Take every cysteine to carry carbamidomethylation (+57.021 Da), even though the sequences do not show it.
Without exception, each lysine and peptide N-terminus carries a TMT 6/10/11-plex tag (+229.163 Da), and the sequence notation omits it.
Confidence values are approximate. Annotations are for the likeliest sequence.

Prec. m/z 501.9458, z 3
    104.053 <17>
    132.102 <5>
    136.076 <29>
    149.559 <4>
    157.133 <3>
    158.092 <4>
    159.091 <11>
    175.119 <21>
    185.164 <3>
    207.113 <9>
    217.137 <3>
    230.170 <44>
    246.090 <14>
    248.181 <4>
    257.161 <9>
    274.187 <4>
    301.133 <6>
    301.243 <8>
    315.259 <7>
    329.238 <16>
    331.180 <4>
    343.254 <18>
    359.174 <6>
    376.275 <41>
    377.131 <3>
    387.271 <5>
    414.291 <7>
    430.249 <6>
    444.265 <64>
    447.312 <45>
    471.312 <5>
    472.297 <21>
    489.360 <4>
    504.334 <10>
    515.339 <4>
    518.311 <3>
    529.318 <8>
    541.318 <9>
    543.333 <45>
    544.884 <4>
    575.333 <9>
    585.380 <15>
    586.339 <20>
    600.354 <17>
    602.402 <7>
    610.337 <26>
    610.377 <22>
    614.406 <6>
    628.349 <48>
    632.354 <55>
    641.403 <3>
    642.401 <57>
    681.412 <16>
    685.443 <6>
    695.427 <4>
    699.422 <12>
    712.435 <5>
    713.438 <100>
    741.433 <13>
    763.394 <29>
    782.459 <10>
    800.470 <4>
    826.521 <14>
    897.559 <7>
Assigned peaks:
a5 713.438
b2 444.265
y6 632.354
b4 628.349
whole tag 230.170
y7 763.394
b4-H2O 610.337
y1 175.119
immonium M 104.053
a4 600.354
b1 329.238
internal MGG 246.090
b5 741.433
y5 575.333
y2-NH3 257.161
b3 541.318
a1 301.243
internal IMGG 359.174
y3 387.271
y2 274.187
y1-NH3 158.092
y4 518.311
internal MGGM 377.131
Possible sequences:
1. VDPSIMGGMIVR (confidence 99%)
Modified residues: only the fixed ones
Theoretical neutral mass: 1502.8152 Da
Precursor error: +0.2 ppm
Measured neutral mass: 1502.816 Da
Stretches of unproven order: none

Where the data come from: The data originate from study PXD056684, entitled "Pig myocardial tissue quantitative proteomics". Sample organism: Sus scrofa domesticus. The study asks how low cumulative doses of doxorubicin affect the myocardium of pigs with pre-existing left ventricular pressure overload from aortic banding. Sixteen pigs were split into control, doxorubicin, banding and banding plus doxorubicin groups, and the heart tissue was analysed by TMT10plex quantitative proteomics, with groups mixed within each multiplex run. The sample: strain: Large White; material: myocardial tissue. Enzyme: trypsin. Data were collected with HCD fragmentation on Orbitrap Fusion.